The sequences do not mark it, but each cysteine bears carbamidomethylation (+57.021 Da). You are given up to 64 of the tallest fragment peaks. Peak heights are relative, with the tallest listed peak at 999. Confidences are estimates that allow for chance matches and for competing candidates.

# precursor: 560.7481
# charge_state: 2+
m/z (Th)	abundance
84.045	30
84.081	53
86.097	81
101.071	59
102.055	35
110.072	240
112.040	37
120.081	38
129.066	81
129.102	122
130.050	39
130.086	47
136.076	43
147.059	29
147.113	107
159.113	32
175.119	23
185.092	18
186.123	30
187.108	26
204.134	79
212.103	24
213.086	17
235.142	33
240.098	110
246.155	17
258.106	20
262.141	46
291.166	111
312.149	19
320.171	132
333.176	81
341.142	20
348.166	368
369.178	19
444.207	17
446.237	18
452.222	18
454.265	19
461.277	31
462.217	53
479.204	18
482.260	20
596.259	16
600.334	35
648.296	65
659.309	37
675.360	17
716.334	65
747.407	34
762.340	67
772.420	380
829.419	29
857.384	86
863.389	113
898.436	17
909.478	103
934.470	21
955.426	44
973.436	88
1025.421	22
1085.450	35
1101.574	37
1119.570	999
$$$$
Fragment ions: {"84.045": "imm. E-H2O", "84.081": "imm. K-NH3", "101.071": "imm. Q", "102.055": "a1", "129.102": "y1-H2O", "130.050": "b1", "130.086": "y1-NH3", "147.113": "y1", "240.098": "b2-H2O", "258.106": "b2", "262.141": "y2", "333.176": "y3", "341.142": "b3-H2O", "444.207": "y4-H2O", "462.217": "y4", "648.296": "y5", "762.340": "y6", "863.389": "y7", "973.436": "y8-H2O"}
Putative IDs:
- [+42.0106]-SQTNWEADK (prob. 99%)
Calculated monoisotopic mass: 1119.4833 Da; Matched intensity: 25%; Cleavages seen: 8 of 8

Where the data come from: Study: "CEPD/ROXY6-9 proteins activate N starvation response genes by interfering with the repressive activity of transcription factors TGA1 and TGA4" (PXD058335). organism=Arabidopsis thaliana. The sample: strain: Col-0; material: root; treatment: biotin 150 µM, 1 h; extract: streptavidin pull-down of biotinylated proteins. The peptides come from proteins digested with trypsin. Instrument: Q Exactive HF. Fragment m/z values are singly charged equivalents where a charge could be assigned, and as recorded otherwise.